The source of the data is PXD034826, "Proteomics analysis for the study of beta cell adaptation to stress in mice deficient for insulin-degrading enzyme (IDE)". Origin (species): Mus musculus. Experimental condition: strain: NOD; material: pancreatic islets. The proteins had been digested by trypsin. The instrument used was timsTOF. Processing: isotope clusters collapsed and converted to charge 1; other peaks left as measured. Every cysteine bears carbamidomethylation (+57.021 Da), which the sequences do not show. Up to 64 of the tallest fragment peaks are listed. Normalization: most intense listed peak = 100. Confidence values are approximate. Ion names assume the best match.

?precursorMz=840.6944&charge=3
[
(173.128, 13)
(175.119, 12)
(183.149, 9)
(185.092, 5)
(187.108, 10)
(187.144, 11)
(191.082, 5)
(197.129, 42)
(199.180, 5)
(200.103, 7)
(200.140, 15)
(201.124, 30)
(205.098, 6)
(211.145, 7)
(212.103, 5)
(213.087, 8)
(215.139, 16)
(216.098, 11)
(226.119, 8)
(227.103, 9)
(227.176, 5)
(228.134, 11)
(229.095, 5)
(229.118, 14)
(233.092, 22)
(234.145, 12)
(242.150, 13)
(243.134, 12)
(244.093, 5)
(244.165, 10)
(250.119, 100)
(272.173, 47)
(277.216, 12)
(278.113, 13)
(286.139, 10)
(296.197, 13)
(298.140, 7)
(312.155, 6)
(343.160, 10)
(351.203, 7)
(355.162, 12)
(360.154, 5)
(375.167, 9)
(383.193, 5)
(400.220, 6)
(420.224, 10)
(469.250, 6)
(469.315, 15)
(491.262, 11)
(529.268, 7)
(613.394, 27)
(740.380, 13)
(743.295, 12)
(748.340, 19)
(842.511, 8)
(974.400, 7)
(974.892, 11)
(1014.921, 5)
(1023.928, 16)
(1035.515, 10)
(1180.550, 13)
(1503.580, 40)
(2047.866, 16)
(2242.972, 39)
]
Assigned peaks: y2 234.145 | a2 250.119 | b2 278.113 | int PVV 296.197 | int DPF 360.154 | b3 375.167 | y3 420.224 | y4 491.262 | y16 2+ 974.400 | y17-H2O 2+ 1014.921 | y17 2+ 1023.928 | y19 2242.972
ID: NYPVVSIEDPFDQDDWAAWSK and a calcium ion in place of two protons (+37.947 Da), position not fixed by the fragments [40%]
Measured neutral mass: 2519.061 Da